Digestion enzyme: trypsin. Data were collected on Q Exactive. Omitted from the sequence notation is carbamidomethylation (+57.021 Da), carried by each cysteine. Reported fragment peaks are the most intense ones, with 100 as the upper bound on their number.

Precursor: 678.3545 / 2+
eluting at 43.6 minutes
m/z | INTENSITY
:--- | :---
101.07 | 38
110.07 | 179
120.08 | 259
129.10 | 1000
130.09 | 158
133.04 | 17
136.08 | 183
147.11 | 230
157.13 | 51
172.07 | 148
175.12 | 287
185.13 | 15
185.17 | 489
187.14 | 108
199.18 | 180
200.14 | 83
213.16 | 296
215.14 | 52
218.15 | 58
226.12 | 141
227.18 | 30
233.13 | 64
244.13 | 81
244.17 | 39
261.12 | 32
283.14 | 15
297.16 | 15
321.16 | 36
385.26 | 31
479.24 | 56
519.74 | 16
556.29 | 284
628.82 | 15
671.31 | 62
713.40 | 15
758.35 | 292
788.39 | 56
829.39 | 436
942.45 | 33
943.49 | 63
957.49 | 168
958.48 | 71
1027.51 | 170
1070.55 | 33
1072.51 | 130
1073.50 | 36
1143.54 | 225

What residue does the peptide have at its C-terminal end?
R (arginine).

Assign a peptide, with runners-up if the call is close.
VLADKASDAFYR
Estimated confidence: 99%

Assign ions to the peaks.
185.17 → a2
829.39 → y7
213.16 → b2
758.35 → y6
175.12 → y1
556.29 → y4
120.08 → immonium F
1143.54 → y10
136.08 → immonium Y
957.49 → y8
1072.51 → y9
200.14 → internal KA
244.13 → internal DK
671.31 → y5
479.24 → y8^2
157.13 → internal LA-CO
321.16 → y2-NH3
185.13 → internal LA
628.82 → y11^2

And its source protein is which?
Hypersensitive-induced response protein 3 (HIR3, Q9SRH6), residues 78 to 89.

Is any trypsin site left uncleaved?
No cut occurred after K5, so the count is 1.

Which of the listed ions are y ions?
y1, y4, y5, y6, y7, y8, y9, y10 and y11.